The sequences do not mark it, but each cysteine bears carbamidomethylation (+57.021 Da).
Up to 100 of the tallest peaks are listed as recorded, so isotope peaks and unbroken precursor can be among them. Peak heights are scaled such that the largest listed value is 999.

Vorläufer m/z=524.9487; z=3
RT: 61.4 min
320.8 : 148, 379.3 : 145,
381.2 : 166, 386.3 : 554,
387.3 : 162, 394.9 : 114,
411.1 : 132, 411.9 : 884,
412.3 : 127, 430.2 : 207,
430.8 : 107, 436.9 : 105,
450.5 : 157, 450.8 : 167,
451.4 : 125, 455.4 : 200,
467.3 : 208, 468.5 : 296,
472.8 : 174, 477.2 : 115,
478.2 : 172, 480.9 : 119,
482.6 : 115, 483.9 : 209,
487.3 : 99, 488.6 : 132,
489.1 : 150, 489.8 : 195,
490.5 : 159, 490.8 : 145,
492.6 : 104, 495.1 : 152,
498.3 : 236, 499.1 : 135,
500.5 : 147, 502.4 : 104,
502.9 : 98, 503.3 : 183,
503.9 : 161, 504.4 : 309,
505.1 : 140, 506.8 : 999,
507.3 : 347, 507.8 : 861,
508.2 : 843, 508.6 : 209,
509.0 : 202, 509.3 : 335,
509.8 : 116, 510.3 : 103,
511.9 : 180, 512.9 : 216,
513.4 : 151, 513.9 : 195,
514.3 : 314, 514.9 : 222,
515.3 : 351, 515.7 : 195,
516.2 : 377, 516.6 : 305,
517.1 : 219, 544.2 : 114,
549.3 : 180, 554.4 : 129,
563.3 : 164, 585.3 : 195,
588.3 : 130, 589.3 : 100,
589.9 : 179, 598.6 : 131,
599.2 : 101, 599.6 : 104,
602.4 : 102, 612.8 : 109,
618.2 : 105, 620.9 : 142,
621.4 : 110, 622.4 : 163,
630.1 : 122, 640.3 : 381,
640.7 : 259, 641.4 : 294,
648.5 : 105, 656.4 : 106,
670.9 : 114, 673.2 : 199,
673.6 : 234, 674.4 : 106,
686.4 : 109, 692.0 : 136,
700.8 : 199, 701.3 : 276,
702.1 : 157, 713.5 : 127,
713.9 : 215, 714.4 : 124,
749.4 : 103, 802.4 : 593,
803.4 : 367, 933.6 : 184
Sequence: TALLQIMEENPVSK, 90%
Modifications: none; Molecular formula: C68H117N17O23S; Precursor mass error: +0.9 ppm; Bonds covered: 3 of 13; Observed mass: 1571.824 Da
Fragment matches:
m/z 802.4: y7
m/z 933.6: y8
m/z 467.3: y8(2+)
m/z 386.3: b7(2+)
m/z 515.3: b9(2+)
m/z 803.4: y7 iso1

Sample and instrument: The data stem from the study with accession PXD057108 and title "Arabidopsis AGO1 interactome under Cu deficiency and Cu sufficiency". The sample material stems from Arabidopsis thaliana. Sample conditions: strain: Col-0; material: seedlings; time: 12 days growth; extract: Strep-Tactin affinity purification of TST-AGO1 complexes. The proteins were cleaved with trypsin. MS/MS on Orbitrap Fusion, fragmentation by CID. Fragment tolerance: 0.5 m/z.